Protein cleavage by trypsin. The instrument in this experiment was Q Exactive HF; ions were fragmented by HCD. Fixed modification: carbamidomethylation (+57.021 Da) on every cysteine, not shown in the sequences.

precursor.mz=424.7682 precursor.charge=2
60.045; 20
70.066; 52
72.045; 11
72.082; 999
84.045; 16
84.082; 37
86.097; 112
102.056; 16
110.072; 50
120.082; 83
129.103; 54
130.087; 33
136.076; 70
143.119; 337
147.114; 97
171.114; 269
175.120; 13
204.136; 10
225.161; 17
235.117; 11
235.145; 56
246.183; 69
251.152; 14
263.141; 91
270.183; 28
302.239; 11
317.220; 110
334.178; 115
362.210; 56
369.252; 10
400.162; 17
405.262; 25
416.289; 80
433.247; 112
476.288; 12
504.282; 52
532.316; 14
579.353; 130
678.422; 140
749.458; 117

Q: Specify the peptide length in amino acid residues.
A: It contains 8 residues.

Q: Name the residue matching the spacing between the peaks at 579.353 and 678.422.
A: For a gap of 99.069, the match is valine (V), with residue mass 99.068.

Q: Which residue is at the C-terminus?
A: That is lysine (K).

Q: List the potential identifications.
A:
1. VAVYVAVK: 99%

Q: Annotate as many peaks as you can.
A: 72.082 = V immonium, 84.082 = K-NH3 immonium, 129.103 = y1-H2O, 130.087 = y1-NH3, 136.076 = Y immonium, 143.119 = a2, 147.114 = y1, 171.114 = b2, 235.145 = int. VY-CO, 246.183 = y2, 263.141 = int. VY, 270.183 = b3, 317.220 = y3, 334.178 = int. AVY, 362.210 = int. VYV, 416.289 = y4, 433.247 = b4, 532.316 = b5, 579.353 = y5, 678.422 = y6, 749.458 = y7

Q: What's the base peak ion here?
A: m/z 72.082 is assigned as V immonium, that is, the immonium ion of valine.

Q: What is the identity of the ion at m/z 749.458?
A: Peak at m/z 749.458, assigned y7: the last 7 residues (AVYVAVK), charge 1+.

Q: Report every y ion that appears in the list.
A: y1, y2, y3, y4, y5, y6 and y7.